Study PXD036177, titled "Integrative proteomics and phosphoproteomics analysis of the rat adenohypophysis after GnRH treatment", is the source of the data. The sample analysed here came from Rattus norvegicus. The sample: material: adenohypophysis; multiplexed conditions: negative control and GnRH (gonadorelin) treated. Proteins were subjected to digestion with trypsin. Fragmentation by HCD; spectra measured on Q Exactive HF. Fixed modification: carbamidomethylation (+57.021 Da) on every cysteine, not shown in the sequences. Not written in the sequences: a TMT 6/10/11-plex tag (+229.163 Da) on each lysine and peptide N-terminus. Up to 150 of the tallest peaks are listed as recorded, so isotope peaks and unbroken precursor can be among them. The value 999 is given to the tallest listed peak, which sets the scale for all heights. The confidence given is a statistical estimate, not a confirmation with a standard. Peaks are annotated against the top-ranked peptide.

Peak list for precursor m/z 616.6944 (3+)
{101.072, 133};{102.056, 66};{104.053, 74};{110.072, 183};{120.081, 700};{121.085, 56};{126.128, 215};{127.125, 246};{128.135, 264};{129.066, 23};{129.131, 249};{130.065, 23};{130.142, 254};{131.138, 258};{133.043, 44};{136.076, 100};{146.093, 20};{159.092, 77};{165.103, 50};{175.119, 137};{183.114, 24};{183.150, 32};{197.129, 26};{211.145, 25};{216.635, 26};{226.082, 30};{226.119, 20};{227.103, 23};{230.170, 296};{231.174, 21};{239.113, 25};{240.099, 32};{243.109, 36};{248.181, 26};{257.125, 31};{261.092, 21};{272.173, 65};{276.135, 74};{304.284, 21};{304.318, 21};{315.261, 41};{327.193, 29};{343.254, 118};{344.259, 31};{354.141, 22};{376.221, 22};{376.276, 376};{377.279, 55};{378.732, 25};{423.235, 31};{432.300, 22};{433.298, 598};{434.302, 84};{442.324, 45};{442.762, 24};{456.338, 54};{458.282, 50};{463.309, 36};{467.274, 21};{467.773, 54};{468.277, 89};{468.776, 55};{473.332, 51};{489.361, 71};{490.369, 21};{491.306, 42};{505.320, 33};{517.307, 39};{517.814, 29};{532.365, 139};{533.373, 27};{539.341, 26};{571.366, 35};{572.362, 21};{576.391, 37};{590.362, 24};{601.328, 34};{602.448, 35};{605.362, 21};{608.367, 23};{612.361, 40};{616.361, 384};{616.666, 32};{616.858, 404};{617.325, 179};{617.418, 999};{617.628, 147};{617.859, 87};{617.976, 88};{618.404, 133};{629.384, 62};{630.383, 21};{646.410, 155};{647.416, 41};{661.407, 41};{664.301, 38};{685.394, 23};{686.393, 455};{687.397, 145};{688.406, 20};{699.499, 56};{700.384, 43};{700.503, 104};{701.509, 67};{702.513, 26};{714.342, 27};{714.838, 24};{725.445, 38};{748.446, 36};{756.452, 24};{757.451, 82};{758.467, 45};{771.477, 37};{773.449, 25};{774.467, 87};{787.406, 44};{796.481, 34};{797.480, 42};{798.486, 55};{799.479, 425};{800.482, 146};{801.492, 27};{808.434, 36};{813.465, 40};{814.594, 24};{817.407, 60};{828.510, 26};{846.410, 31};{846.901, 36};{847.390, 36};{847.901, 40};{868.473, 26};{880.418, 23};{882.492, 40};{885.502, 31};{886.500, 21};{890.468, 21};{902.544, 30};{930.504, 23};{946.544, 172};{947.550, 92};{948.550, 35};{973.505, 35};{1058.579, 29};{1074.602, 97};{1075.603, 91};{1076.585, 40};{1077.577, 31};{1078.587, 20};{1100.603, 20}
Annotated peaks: y1 at 376.276; y2 at 433.298; y3 at 532.365; y4 at 646.410; y5 at 774.467; b1 at 343.254; b2 at 442.324; b3 at 571.366; b4 at 686.393; b5 at 799.479; b6 at 946.544; b7 at 1074.602; y4-NH3 at 629.384; y6-NH3 at 885.502; a1 at 315.261; a5 at 771.477; QN internal at 243.109; QQ internal at 257.125; FQ internal at 276.135; imm(Q) at 101.072; imm(E) at 102.056; imm(F) at 120.081; tag ion at 230.170; tag reporter at 126.128; tag reporter at 127.125; tag reporter at 128.135; tag reporter at 129.131; tag reporter at 130.142; tag reporter at 131.138; imm(F) 13C at 121.085; tag ion 13C at 231.174; b1 13C at 344.259; y1 13C at 377.279; y2 13C at 434.302; y3 13C at 533.373; y4-NH3 13C at 630.383; y4 13C at 647.416; b4 13C at 687.397; b4 13C2 at 688.406; b5 13C at 800.482; b5 13C2 at 801.492; y6-NH3 13C at 886.500; b6 13C at 947.550; b6 13C2 at 948.550; b7 13C at 1075.603
Proposed peptide: LVEDIFQQNVGK (0.99)
Modified residues: only the fixed ones; Monoisotopic mass: 1847.0558 Da; Precursor error: +3.0 ppm; Bond coverage: 11 of 11; Measured neutral mass: 1847.061 Da